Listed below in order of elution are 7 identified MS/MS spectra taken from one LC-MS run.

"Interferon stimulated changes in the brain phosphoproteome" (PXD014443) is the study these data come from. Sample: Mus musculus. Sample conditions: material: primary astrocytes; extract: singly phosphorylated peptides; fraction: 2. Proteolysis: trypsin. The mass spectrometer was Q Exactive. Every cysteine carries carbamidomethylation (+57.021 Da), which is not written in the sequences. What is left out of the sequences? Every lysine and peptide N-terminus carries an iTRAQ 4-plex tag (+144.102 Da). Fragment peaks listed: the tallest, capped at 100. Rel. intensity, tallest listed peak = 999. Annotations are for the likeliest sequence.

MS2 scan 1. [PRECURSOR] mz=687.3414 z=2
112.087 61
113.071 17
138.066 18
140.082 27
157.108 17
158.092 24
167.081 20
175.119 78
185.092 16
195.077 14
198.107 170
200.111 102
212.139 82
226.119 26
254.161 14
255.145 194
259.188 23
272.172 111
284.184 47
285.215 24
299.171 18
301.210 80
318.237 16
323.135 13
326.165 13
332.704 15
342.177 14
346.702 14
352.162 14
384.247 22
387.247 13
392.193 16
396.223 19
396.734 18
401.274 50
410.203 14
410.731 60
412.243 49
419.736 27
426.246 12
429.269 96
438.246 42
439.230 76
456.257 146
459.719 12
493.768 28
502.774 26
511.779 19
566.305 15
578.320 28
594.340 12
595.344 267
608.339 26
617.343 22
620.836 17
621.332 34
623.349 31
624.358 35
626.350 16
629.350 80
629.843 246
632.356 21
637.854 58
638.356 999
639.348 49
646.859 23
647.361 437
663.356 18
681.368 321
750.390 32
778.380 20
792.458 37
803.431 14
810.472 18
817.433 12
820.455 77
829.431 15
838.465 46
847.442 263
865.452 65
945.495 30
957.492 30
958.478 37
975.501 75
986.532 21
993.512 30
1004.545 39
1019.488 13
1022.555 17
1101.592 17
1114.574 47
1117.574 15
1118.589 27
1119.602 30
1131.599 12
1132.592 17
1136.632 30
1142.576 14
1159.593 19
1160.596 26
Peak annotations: 175.119 is y1 +R | 272.172 is y2 +P | 456.257 is y4 +PS | 681.368 is y6 +PQ | 301.210 is b1 +R | 429.269 is b2 +Q | 459.719 is b6²⁺ | 157.108 is y1-H2O | 158.092 is y1-NH3 | 254.161 is y2-H2O | 255.145 is y2-NH3 | 342.177 is y3-NH3 | 438.246 is y4-H2O | 439.230 is y4-NH3 | 566.305 is y5-H2O | 663.356 is y6-H2O | 750.390 is y7-H3PO4 | 847.442 is y8-H3PO4 | 975.501 is y9-H3PO4 | 412.243 is b2-NH3 | 595.344 is b4-H3PO4 | 346.702 is b5-H3PO4²⁺ | 820.455 is b6-H3PO4 | 410.731 is b6-H3PO4²⁺ | 1004.545 is b8-H3PO4 | 502.774 is b8-H3PO4²⁺ | 1101.592 is b9-H3PO4 | 401.274 is a2 | 638.356 is prec-H3PO4²⁺ | 167.081 is int PS-H2O | 185.092 is int PS | 226.119 is int QP | 410.203 is int PQPS | 112.087 is imm. R-NH3
Best match: RQPS[Phospho]PQPSPR
Conf.: 99%
Precursor error: -3.8 ppm | Bonds covered: 6 of 9 | Order taken from the database: P3-S4, P5-Q6, P7-S8

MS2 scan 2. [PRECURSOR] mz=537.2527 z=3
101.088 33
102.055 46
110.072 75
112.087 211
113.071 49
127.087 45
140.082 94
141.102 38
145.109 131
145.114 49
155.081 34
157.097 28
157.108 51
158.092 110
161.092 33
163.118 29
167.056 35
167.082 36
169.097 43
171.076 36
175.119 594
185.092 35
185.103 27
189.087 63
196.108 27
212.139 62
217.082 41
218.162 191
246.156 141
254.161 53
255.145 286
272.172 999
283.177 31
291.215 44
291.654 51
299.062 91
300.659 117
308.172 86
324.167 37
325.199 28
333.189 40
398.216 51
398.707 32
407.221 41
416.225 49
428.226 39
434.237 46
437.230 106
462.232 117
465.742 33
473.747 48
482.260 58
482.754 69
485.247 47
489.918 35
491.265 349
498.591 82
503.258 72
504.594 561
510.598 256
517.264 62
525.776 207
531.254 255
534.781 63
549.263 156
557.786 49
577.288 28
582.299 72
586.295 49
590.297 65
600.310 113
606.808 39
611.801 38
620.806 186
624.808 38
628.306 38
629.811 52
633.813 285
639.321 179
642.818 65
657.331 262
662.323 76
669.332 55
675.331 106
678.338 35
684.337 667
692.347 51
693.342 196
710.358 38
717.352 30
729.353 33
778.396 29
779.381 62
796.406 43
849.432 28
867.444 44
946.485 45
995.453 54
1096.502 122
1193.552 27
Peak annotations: 175.119 is y1 +R | 272.172 is y2 +P | 416.225 is y4 +GS | 503.258 is y5 +S | 600.310 is y6 +P | 300.659 is y6²⁺ | 657.331 is y7 +G | 407.221 is y8²⁺ +R | 491.265 is y10²⁺ +PA | 246.156 is b1 +T | 333.189 is b2 +S | 462.232 is b3 +E | 157.108 is y1-H2O | 158.092 is y1-NH3 | 254.161 is y2-H2O | 255.145 is y2-NH3 | 398.216 is y4-H2O | 485.247 is y5-H2O | 582.299 is y6-H2O | 291.654 is y6-H2O²⁺ | 639.321 is y7-H2O | 796.406 is y8-NH3 | 398.707 is y8-NH3²⁺ | 867.444 is y9-NH3 | 482.260 is y10-H2O²⁺ | 482.754 is y10-NH3²⁺ | 525.776 is y11-H3PO4²⁺ | 590.297 is y12-H3PO4²⁺ | 633.813 is y13-H3PO4²⁺ | 628.306 is b5-H3PO4 | 428.226 is b7-H3PO4²⁺ | 577.288 is b11-H3PO4²⁺ | 620.806 is b12-H3PO4²⁺ | 669.332 is b13-H3PO4²⁺ | 218.162 is a1 | 434.237 is a3 | 504.594 is prec-H3PO4³⁺ | 531.254 is prec-H2O³⁺ | 127.087 is int GP-CO | 141.102 is int PA-CO | 155.081 is int GP | 157.097 is int PS-CO | 167.082 is int PS-H2O | 169.097 is int PA | 185.092 is int PS | 189.087 is int SE-CO | 217.082 is int SE | 325.199 is int PAR | 102.055 is imm. E | 112.087 is imm. R-NH3 | 145.109 is tag ion
Best match: TSES[Phospho]PARGPSGSPR
Conf.: 98%
Precursor error: -1.0 ppm | Bonds covered: 11 of 13 | Order taken from the database: P5-A6, G11-S12

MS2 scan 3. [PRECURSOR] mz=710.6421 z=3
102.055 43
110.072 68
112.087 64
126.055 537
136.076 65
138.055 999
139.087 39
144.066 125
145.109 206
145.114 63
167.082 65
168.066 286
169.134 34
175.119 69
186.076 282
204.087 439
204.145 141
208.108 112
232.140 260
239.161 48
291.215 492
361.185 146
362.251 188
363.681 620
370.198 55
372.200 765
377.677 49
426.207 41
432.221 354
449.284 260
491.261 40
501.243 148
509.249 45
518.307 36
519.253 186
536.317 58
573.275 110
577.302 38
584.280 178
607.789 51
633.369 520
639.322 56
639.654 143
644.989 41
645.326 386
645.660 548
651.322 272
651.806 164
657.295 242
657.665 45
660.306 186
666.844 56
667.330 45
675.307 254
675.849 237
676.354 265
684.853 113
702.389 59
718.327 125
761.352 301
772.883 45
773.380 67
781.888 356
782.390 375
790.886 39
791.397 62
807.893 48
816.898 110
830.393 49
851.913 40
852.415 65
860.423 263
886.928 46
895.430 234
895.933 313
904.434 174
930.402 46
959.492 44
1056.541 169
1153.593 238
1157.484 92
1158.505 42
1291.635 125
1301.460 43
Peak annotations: 291.215 is y1 +K | 362.251 is y2 +A | 449.284 is y3 +S | 536.317 is y4 +S | 633.369 is y5 +P | 232.140 is b1 +S | 518.307 is y4-H2O | 702.389 is y6-H3PO4 | 675.849 is y11-H3PO4²⁺ | 781.888 is y13-H3PO4²⁺ | 372.200 is b3-H3PO4 | 584.280 is b5-H3PO4 | 509.249 is b8-H3PO4²⁺ | 204.145 is a1 | 112.087 is imm. R-NH3 | 136.076 is imm. Y | 145.109 is tag ion | 676.354 is y11-H3PO4²⁺ iso1 | 782.390 is y13-H3PO4²⁺ iso1
Best match: SAS[Phospho]PDYNRTNS[Phospho]PSSAK
Conf.: 95%
Precursor error: -1.2 ppm | Bonds covered: 6 of 15 | Order taken from the database: A2-S11

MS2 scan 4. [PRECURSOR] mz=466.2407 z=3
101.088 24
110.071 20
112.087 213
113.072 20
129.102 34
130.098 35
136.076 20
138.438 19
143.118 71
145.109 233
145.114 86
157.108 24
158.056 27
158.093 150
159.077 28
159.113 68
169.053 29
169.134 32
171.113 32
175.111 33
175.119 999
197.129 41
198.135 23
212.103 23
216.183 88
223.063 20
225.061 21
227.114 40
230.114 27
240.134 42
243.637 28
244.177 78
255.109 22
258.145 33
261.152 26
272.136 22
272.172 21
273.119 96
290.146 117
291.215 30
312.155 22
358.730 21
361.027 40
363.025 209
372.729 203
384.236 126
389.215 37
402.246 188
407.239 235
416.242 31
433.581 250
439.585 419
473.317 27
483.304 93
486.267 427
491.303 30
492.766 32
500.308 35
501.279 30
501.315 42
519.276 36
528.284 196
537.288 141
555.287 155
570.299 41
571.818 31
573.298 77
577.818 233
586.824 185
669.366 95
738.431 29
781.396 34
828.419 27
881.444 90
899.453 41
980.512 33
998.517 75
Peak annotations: 175.119 is y1 +R | 290.146 is y2 +D | 389.215 is y3 +V | 486.267 is y4 +P | 243.637 is y4²⁺ | 244.177 is b1 +V | 402.246 is b3 +AS | 501.315 is b4 +V | 372.729 is b6²⁺ +SR | 157.108 is y1-H2O | 158.093 is y1-NH3 | 272.136 is y2-H2O | 273.119 is y2-NH3 | 555.287 is y5-H3PO4 | 492.766 is y9-H3PO4²⁺ | 528.284 is y10-H3PO4²⁺ | 384.236 is b3-H2O | 483.304 is b4-H2O | 407.239 is b7-H3PO4²⁺ | 216.183 is a1 | 473.317 is a4 | 433.581 is prec-H3PO4³⁺ | 159.077 is int AS | 169.134 is int PV-CO | 197.129 is int PV | 240.134 is int ASV-H2O | 258.145 is int ASV | 312.155 is int PVD | 112.087 is imm. R-NH3 | 145.109 is tag ion
Best match: VASVSRS[Phospho]PVDR
Conf.: 90%
Lower-ranked matches: VASVS[Phospho]RSPVDR - 10%
Precursor error: +0.7 ppm | Bonds covered: 8 of 10 | Order taken from the database: A2-S3, S5-R6

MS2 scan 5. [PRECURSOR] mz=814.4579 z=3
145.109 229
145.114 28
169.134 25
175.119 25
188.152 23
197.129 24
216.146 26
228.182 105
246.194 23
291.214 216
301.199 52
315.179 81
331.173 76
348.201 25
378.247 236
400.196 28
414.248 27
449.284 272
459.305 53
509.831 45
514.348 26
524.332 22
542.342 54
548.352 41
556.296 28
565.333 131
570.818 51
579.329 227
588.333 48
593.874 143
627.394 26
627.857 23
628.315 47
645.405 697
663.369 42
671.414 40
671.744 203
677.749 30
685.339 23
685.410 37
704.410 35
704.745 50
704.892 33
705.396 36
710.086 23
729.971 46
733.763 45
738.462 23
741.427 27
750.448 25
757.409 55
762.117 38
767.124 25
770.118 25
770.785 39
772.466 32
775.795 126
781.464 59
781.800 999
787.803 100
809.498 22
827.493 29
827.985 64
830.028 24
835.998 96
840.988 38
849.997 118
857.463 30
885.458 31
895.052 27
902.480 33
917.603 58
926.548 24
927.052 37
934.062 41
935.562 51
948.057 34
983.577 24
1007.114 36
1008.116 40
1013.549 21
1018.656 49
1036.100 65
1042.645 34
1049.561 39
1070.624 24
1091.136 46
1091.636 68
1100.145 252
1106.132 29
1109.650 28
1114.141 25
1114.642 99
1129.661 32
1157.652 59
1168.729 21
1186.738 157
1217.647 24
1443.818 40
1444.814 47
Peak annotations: 291.214 is y1 +K | 378.247 is y2 +S | 449.284 is y3 +A | 548.352 is y4 +V | 645.405 is y5 +P | 917.603 is y6 +K | 459.305 is y6²⁺ | 1018.656 is y7 +T | 509.831 is y7²⁺ | 1186.738 is y9 +PA | 593.874 is y9²⁺ | 729.971 is y10²⁺ +K | 830.028 is y12²⁺ +SL | 216.146 is b1 +A | 331.173 is b2 +D | 628.315 is b8²⁺ | 627.394 is y5-H2O | 1168.729 is y9-H2O | 1007.114 is y15-H3PO4²⁺ | 400.196 is b3-H3PO4 | 556.296 is b4-H3PO4 | 685.339 is b5-H3PO4 | 885.458 is b7-H3PO4 | 1157.652 is b8-H3PO4 | 579.329 is b8-H3PO4²⁺ | 627.857 is b9-H3PO4²⁺ | 663.369 is b10-H3PO4²⁺ | 849.997 is b12-H3PO4²⁺ | 948.057 is b14-H3PO4²⁺ | 983.577 is b15-H3PO4²⁺ | 188.152 is a1 | 781.800 is prec-H3PO4³⁺ | 169.134 is int PV-CO | 197.129 is int PV | 542.342 is int KPAT | 738.462 is int PATKPV | 145.109 is tag ion
Best match: ADS[Phospho]RESLKPATKPVASK
Conf.: 95%
Precursor error: -0.8 ppm | Bonds covered: 12 of 16 | Order taken from the database: S3-E5, S6-L7, P9-A10

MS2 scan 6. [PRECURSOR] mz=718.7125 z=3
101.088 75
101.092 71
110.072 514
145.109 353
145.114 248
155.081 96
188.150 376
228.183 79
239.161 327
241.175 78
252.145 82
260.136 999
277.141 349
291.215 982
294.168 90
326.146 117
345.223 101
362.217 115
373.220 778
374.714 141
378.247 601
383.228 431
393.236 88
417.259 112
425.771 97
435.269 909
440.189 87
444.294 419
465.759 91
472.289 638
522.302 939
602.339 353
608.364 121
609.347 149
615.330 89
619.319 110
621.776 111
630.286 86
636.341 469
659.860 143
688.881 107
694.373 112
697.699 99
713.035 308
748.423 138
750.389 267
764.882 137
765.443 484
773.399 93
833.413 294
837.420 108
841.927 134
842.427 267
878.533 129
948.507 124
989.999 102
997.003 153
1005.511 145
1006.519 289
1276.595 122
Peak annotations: 291.215 is y1 +K | 378.247 is y2 +S | 435.269 is y3 +G | 522.302 is y4 +S | 636.341 is y5 +N | 750.389 is y6 +N | 837.420 is y7 +S | 1276.595 is y12 | 773.399 is y14²⁺ +RL | 841.927 is y15²⁺ +H | 260.136 is b1 +D | 373.220 is b2 +L | 472.289 is b3 +V | 609.347 is b4 +H | 765.443 is b5 +R | 383.228 is b5²⁺ | 878.533 is b6 +L | 602.339 is b10²⁺ | 417.259 is y3-H2O | 619.319 is y5-NH3 | 630.286 is y12-NH3²⁺ | 764.882 is y14-NH3²⁺ | 833.413 is y15-NH3²⁺ | 748.423 is b5-NH3 | 374.714 is b5-NH3²⁺ | 345.223 is a2 | 444.294 is a3 | 713.035 is prec-NH3³⁺ | 155.081 is int PG | 294.168 is int HR | 326.146 is int PGGN | 393.236 is int VHR | 440.189 is int PGGNN | 110.072 is imm. H | 145.109 is tag ion | 842.427 is y15²⁺ iso1
Best match: DLVHRLPGGNNSNNSGSK
Conf.: 99%
Precursor error: -1.1 ppm | Bonds covered: 14 of 17 | Order taken from the database: P7-N10

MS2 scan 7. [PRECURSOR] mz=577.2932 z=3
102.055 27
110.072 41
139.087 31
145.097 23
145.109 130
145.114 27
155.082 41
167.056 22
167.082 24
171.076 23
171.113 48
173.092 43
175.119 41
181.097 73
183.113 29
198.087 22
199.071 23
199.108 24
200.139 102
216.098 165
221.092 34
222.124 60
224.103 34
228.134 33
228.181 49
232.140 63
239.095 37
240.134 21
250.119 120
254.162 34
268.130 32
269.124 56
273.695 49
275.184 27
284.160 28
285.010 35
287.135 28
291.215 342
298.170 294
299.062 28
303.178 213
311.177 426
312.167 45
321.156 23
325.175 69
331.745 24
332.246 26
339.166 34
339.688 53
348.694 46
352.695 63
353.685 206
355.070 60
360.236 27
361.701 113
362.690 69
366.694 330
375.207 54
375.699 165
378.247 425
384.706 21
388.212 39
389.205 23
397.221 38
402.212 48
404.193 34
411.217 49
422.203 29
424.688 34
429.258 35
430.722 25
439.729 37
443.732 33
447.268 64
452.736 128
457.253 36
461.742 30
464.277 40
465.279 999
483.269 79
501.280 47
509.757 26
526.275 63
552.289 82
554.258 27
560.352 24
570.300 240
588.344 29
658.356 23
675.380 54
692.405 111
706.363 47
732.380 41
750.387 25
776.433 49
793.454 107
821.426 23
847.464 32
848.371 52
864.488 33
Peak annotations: 291.215 is y1 +K | 378.247 is y2 +S | 465.279 is y3 +S | 692.405 is y5 +NI | 793.454 is y6 +T | 864.488 is y7 +A | 483.269 is y8²⁺ +T | 232.140 is b1 +S | 303.178 is b2 +A | 501.280 is b4 +PT | 360.236 is y2-H2O | 447.268 is y3-H2O | 560.352 is y4-H2O | 675.380 is y5-NH3 | 776.433 is y6-NH3 | 847.464 is y7-NH3 | 570.300 is b5-H3PO4 | 848.371 is b7-H2O | 275.184 is a2 | 269.124 is int ATN-H2O | 287.135 is int ATN | 145.109 is tag ion
Best match: SAPTS[Phospho]PTATNISSK
Conf.: 90%
Lower-ranked matches: SAPTSPT[Phospho]ATNISSK - 10%
Precursor error: +2.2 ppm | Bonds covered: 10 of 13 | Order taken from the database: P3-T4, S5-P6, N10-I11